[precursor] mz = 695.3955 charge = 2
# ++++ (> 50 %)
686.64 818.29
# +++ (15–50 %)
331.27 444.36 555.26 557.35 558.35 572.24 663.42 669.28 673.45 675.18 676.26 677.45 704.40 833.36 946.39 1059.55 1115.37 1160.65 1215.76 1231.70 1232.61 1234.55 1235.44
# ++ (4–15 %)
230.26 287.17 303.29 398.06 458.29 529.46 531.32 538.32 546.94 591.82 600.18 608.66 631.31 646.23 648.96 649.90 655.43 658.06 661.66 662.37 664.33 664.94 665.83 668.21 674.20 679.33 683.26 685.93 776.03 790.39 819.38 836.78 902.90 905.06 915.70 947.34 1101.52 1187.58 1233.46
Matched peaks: y4 at 572.24; y6 +FN at 833.36; y7 +L at 946.39; y8 +L at 1059.55; b1 +[TMT6plex]-T at 331.27; b2 +L at 444.36; b3 +L at 557.35; b4 +F at 704.40; b5 +N at 818.29; b6 +P at 915.70; b7 +W at 1101.52; b8 +N at 1215.76; y3-NH3 at 458.29; y4-NH3 at 555.26; y5-NH3 at 669.28; a1 at 303.29; a3 at 529.46; a8 at 1187.58; prec-H2O²⁺ at 686.64; b5 iso1 at 819.38; y7 iso1 at 947.34
Possible identities:
- [TMT6plex]-TLLFNPWNR (firm, 99%)
Mods: a TMT 6/10/11-plex tag on the N-terminus; Precursor error: -0.2 ppm; Intensity explained: 52%

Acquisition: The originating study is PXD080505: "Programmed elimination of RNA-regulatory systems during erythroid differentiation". Species listed for the study: Homo sapiens and Mus musculus. Protease used: trypsin. Fragmentation type: CID. The fragment scans are low resolution (about ±0.5 m/z).